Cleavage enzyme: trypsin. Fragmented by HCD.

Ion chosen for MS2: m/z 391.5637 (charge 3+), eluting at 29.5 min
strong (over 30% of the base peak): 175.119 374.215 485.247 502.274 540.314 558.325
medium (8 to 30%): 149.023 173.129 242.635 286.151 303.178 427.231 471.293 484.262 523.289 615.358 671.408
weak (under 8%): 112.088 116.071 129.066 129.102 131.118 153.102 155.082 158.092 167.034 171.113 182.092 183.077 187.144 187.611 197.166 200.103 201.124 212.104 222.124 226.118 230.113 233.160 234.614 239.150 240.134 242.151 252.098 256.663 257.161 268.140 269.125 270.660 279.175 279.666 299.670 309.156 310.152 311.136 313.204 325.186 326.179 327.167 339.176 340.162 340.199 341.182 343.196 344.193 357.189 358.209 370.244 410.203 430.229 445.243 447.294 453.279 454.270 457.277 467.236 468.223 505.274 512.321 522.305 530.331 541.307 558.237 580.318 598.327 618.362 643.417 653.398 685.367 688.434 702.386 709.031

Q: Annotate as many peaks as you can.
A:
175.12: y_1 +R
303.18: y_2 +Q
374.22: y_3 +A
187.61: y_3++
502.27: y_4 +Q
615.36: y_5 +L
702.39: y_6 +S
257.16: b_2 +KQ
358.21: b_3 +T
471.29: b_4 +L
558.33: b_5 +S
279.67: b_5++
671.41: b_6 +L
158.09: y_1-NH3
286.15: y_2-NH3
357.19: y_3-NH3
484.26: y_4-H2O
485.25: y_4-NH3
598.33: y_5-NH3
299.67: y_5-NH3++
685.37: y_6-NH3
239.15: b_2-H2O
240.13: b_2-NH3
340.20: b_3-H2O
341.18: b_3-NH3
453.28: b_4-H2O
454.27: b_4-NH3
540.31: b_5-H2O
270.66: b_5-H2O++
653.40: b_6-H2O
530.33: a_5
643.42: a_6
173.13: int LS-CO
200.10: int QA
201.12: int LS
212.10: int QT-H2O
230.11: int QT
242.15: int LQ
325.19: int QTL-H2O
343.20: int QTL
430.23: int QTLS
112.09: imm R-NH3

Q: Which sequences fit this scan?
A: KQTLSLQAQR
Probability: 99%
Other candidates: none

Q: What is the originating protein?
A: WASH complex subunit 2C (WASHC2C, Q9Y4E1), residues 590 to 599.

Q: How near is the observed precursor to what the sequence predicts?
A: Computed m/z 391.5630, giving +1.7 ppm error.

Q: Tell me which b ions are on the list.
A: b2, b3, b4, b5 and b6.

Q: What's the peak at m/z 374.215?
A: m/z 374.215 is assigned as y_3, that is, the last 3 residues (AQR), charge 1+.